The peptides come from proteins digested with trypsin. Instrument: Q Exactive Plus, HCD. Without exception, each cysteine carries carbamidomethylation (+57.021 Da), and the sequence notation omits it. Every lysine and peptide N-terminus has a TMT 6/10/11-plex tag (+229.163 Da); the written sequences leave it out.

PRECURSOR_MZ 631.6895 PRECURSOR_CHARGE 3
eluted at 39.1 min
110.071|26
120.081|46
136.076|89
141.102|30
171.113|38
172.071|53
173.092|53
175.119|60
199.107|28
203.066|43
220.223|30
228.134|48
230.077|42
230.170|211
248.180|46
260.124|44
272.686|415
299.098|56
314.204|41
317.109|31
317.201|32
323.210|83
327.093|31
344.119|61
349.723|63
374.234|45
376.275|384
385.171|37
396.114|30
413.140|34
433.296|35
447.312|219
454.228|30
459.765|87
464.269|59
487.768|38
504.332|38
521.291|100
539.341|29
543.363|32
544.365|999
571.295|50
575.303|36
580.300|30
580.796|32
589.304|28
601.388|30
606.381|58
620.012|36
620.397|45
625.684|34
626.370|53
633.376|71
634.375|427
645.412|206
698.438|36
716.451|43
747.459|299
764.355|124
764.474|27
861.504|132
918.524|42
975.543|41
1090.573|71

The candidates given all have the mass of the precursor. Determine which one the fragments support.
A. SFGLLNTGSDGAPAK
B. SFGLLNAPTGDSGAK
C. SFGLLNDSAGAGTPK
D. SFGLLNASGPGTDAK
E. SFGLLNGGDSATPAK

Final answer: E, SFGLLNGGDSATPAK.

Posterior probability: 0.99
Peak annotations: 376.275 y1 | 447.312 y2 | 544.365 y3 | 272.686 y3(2+) | 645.412 y4 | 323.210 y4(2+) | 716.451 y5 | 317.201 b1 | 464.269 b2 | 521.291 b3 | 634.375 b4 | 747.459 b5 | 861.504 b6 | 918.524 b7 | 975.543 b8 | 1090.573 b9 | 314.204 y4-H2O(2+) | 698.438 y5-H2O | 349.723 y5-H2O(2+) | 606.381 a4 | 625.684 precursor-H2O(3+) | 171.113 GL internal | 172.071 NG internal | 173.092 AT internal | 199.107 TP internal | 203.066 DS internal | 228.134 LN internal | 230.077 GGD internal | 260.124 SAT internal | 317.109 GGDS internal | 344.119 NGGD internal | 120.081 imm(F) | 230.170 cleaved tag